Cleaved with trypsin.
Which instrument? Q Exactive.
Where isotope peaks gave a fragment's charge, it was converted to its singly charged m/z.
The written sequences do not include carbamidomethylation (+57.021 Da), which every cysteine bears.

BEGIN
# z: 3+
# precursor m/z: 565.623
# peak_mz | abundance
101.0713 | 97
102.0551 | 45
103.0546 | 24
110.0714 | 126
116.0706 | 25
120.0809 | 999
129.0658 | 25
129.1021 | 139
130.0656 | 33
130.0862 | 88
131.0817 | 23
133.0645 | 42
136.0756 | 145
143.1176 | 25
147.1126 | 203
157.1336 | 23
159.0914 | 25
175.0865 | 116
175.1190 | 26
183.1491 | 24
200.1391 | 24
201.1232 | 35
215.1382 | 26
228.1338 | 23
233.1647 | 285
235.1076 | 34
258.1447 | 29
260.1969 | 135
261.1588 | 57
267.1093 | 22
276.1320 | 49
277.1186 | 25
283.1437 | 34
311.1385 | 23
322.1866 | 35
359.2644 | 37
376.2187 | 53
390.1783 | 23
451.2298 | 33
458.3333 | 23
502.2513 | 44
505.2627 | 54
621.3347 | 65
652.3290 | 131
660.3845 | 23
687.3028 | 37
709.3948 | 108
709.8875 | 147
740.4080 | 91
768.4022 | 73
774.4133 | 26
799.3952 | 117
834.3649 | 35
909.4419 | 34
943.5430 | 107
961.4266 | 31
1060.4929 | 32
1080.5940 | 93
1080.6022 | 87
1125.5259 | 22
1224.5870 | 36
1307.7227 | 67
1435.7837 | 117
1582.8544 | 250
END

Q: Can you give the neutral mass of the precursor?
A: First m/z − 1.00728, then × 3: 1693.847 Da.

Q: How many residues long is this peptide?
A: Residue count: 15.

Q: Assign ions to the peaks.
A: Imm-F 120.0809 | y1 147.1126 | y1-H2O 129.1021 | y6 652.3290 | Imm-H 110.0714 | y7 799.3952 | Imm-Q 101.0713 | a7 740.4080 | y1-NH3 130.0862 | b7 768.4022 | b6 621.3347 | y5 505.2627 | y4 376.2187 | internal FQ 276.1320 | Imm-E 102.0551 | b3 322.1866 | y2-NH3 201.1232 | y8-H2O 909.4419 | b4 451.2298 | internal FE 277.1186 | y2-H2O 200.1391 | a2 157.1336 | internal HE 267.1093

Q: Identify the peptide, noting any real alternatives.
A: LAHELGFQFFEASAK (0.99)

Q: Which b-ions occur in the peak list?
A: b3, b4, b6 and b7.

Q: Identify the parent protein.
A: small monomeric GTPase (rab3db, A0A8M2BFS8), residues 166 to 180.

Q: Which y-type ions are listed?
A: y1, y4, y5, y6 and y7.